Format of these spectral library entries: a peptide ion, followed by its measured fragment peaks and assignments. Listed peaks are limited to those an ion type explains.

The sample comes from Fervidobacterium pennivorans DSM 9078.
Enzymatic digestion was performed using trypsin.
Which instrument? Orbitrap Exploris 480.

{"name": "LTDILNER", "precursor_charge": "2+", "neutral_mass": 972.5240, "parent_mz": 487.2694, "mzs": [157.1081, 158.0929, 175.1190, 187.1441, 189.0876, 197.1284, 199.0718, 200.1391, 201.1232, 215.1390, 217.0821, 228.1364, 229.1184, 287.1355, 304.1619, 312.1555, 330.1666, 401.1793, 418.2043, 514.2579, 531.2883, 644.3732, 742.3754, 759.3994, 860.4471], "intensities": [19, 20, 234, 426, 29, 74, 15, 12, 85, 196, 37, 13, 36, 17, 21, 125, 147, 57, 151, 21, 411, 395, 35, 1000, 508], "ion": ["y1-H2O", "y1-NH3", "y1", "a2", "TD-CO internal", "b2-H2O", "TD-H2O internal", "LN-CO internal", "DI-CO internal", "b2", "TD internal", "LN internal", "DI internal", "y2-NH3", "y2", "b3-H2O", "b3", "y3-NH3", "y3", "y4-NH3", "y4", "y5", "y6-NH3", "y6", "y7"]}
Estimated confidence: 99%

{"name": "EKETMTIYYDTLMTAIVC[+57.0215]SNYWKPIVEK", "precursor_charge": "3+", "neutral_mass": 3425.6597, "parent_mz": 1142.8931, "mzs": [129.1022, 130.0863, 136.0756, 147.1127, 211.1441, 240.1341, 258.1448, 276.1559, 369.1754, 375.2235, 387.1870, 470.2222, 488.2328, 525.1798, 585.3606, 601.2594, 619.2734, 702.3100, 712.3619, 713.4618, 720.3222, 761.8891, 815.3973, 833.4066, 899.5375, 978.4557, 996.4708, 1062.5990, 1176.6436, 1263.6735, 1297.6473, 1357.5969, 1375.6129, 1406.6632, 1423.7061, 1471.6691, 1488.6959, 1522.7684, 1635.8604, 1706.9010, 1707.8945, 1807.9470, 1938.9784], "intensities": [698, 118, 247, 221, 86, 506, 314, 213, 137, 236, 266, 106, 80, 118, 1000, 112, 104, 115, 93, 321, 101, 79, 201, 207, 226, 89, 139, 133, 133, 261, 116, 87, 90, 98, 552, 81, 106, 509, 205, 130, 152, 158, 86], "ion": ["y1-H2O", "y1-NH3", "imm(Y)", "y1", "PI internal", "b2-H2O", "b2", "y2", "b3-H2O", "y3", "b3", "b4-H2O", "b4", "C[+57.0215]SNY internal", "y5", "b5-H2O", "b5", "b6-H2O", "y11^2", "y6", "b6", "y12^2", "b7-H2O", "b7", "y7", "b8-H2O", "b8", "y8", "y9", "y10", "y21^2", "b22^2", "b11", "y11-NH3", "y11", "b12-NH3", "b12", "y12", "y13", "y14", "y14+i", "y15", "y16"]}
Estimated confidence: 99%

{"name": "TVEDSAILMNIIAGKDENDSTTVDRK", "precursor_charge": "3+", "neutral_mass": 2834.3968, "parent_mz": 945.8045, "mzs": [129.1018, 147.1123, 173.1281, 201.1230, 228.1334, 246.0895, 303.2133, 330.1658, 359.1738, 387.1883, 403.1437, 445.1915, 472.2612, 585.2427, 603.2632, 732.8500, 733.3503, 768.3672, 806.4380, 824.9044, 929.4793, 938.4711, 1003.9917, 1035.4954, 1060.5410, 1117.0839, 1152.6075, 1164.5374, 1196.1140, 1253.6200, 1279.5774, 1309.1375, 1309.6371, 1318.1423, 1407.6543, 1464.6901, 1535.7262, 1648.8225], "intensities": [105, 35, 1000, 392, 43, 36, 113, 39, 78, 33, 38, 31, 60, 60, 42, 32, 40, 82, 102, 63, 40, 93, 148, 40, 233, 144, 76, 68, 86, 102, 104, 46, 82, 209, 40, 140, 161, 95], "ion": ["y1-H2O", "y1", "a2", "b2", "NI internal", "MN internal", "y2", "b3", "LMN internal", "DSAI internal", "EDSA internal", "b4", "ILMN internal", "b6-H2O", "b6", "y13^2", "y13^2+i", "y14^2", "y7", "y15^2", "y17-H2O^2", "y17^2", "y18^2", "y9", "y19^2", "y20^2", "y21^2", "y10", "y22^2", "y23^2", "y11", "y24-H2O^2", "y24-NH3^2", "y24^2", "y12", "y13", "y14", "y15"]}
Estimated confidence: 99%